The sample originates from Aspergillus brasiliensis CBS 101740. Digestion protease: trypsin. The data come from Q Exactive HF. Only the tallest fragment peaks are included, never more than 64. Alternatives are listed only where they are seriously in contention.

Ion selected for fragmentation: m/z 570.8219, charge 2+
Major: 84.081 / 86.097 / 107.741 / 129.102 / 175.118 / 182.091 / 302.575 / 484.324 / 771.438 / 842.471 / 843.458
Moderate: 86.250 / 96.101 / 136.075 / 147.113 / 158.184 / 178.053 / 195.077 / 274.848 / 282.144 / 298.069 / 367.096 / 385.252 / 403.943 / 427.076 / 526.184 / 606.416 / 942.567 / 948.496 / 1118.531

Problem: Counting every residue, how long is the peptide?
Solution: The peptide is 11 residues long.

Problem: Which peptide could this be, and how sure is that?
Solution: QAVATADVPIR
Certainty: confident
Alternatives: none in contention

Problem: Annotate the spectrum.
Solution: 86.097 -> Imm-L/I | 175.118 -> y1 | 182.091 -> b2-H2O | 282.144 -> b3-NH3 | 385.252 -> y3 | 484.324 -> y4 | 771.438 -> y7 | 842.471 -> y8

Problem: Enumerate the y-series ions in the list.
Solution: y1, y3, y4, y7 and y8.